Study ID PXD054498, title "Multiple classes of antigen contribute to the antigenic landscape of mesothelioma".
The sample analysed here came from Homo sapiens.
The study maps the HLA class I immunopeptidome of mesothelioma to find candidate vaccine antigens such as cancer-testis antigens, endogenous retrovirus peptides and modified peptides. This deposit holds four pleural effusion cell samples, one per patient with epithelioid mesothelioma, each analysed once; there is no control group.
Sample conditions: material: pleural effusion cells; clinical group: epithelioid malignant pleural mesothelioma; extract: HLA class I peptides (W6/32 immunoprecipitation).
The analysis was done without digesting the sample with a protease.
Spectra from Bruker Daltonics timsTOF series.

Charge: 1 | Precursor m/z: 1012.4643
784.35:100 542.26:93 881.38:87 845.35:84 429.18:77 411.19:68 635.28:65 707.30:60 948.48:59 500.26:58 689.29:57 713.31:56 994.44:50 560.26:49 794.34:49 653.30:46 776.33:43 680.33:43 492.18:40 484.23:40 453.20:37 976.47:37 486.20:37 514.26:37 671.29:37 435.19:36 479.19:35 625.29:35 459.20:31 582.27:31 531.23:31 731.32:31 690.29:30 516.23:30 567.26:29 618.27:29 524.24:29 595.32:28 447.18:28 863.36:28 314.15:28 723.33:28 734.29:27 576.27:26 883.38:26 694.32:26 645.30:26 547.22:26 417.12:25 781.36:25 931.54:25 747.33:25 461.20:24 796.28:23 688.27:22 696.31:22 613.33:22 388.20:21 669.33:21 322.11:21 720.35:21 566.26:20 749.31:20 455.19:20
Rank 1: EVMSLM[Oxidation]SSL, 99%
Modified residues: oxidation on M6 | Calculated monoisotopic mass: 1011.4617 Da | Matched intensity: 42% | Backbone bonds with an ion: 7 of 8 | Organism: Homo sapiens | Precursor neutral mass: 1011.457 Da | Stretches of unproven order: E1-V2
Ions assigned:
* 322.11 = int(M[Oxidation]SS)
* 429.18 = b4-H2O
* 435.19 = y4-H2O
* 447.18 = b4
* 453.20 = y4
* 479.19 = int(MSLM[Oxidation])
* 542.26 = b5-H2O
* 560.26 = b5
* 566.26 = y5
* 635.28 = y6-H2O
* 653.30 = y6
* 689.29 = b6-H2O
* 690.29 = b6-H2O+i
* 707.30 = b6
* 720.35 = y7-CH4SO
* 776.33 = b7-H2O
* 784.35 = y7
* 794.34 = b7
* 863.36 = b8-H2O
* 881.38 = b8
* 994.44 = parent-H2O